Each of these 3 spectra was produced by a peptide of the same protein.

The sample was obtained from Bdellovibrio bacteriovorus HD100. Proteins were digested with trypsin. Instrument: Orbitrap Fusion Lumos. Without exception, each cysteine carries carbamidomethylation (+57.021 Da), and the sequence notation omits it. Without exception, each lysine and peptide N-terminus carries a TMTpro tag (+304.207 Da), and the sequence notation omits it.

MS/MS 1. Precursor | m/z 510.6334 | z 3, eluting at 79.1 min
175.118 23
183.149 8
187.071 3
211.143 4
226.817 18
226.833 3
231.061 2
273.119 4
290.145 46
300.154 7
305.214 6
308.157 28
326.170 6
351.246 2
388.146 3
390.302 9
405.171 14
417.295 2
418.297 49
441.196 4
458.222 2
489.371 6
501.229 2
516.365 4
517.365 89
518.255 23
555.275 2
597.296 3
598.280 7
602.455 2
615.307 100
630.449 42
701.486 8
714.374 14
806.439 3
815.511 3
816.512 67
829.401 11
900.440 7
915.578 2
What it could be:
1. LVLADVPLDDR, 99%
Peak annotations:
175.118: y1
290.145: y2
405.171: y3
518.255: y4
615.307: y5
308.157: y5^2
714.374: y6
829.401: y7
900.440: y8
418.297: b1
517.365: b2
630.449: b3
701.486: b4
816.512: b5
915.578: b6
273.119: y2-17
388.146: y3-17
501.229: y4-17
597.296: y5-18
598.280: y5-17
390.302: a1
489.371: a2
602.455: a3
183.149: internal-PL-28
187.071: internal-AD
211.143: internal-PL
231.061: internal-DD
300.154: internal-LAD
326.170: internal-PLD
441.196: internal-PLDD
305.214: cleaved tag

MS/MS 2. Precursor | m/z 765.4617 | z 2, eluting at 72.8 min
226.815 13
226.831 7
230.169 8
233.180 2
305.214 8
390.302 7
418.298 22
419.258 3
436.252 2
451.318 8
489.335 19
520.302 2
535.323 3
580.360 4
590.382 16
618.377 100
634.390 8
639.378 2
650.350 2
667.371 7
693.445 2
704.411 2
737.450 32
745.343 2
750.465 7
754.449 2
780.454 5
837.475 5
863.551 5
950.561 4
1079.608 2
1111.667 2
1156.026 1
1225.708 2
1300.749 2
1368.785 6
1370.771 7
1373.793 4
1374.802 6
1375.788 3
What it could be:
1. NTFLGLEK, 99%
Peak annotations:
451.318: y1
580.360: y2
693.445: y3
750.465: y4
863.551: y5
1111.667: y7
419.258: b1
520.302: b2
667.371: b3
780.454: b4
837.475: b5
950.561: b6
1079.608: b7
650.350: b3-17
639.378: a3
305.214: cleaved tag

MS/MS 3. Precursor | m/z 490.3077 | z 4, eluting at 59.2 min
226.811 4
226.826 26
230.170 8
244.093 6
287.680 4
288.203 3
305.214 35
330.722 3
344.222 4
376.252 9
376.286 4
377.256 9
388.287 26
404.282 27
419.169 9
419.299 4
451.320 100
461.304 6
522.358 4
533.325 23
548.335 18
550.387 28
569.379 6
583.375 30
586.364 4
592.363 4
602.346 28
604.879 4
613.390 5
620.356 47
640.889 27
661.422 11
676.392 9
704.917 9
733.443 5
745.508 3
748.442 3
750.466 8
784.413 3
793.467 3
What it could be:
1. VESLKDQVK, 99%
Peak annotations:
451.320: y1
550.387: y2
793.467: y4
613.390: y5^2
404.282: b1
533.325: b2
620.356: b3
733.443: b4
583.375: b5^2
640.889: b6^2
704.917: b7^2
661.422: y3-17
604.879: y5-17^2
602.346: b3-18
376.286: a1
592.363: a3
244.093: internal-DQ
548.335: internal-KD
676.392: internal-KDQ
305.214: cleaved tag

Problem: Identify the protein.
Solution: Alanine--tRNA ligase (alaS, P61698).

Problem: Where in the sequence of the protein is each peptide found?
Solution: NTFLGLEK (47-54), VESLKDQVK (763-771), LVLADVPLDDR (807-817).

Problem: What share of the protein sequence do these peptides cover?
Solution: 28 of its 907 residues (3%).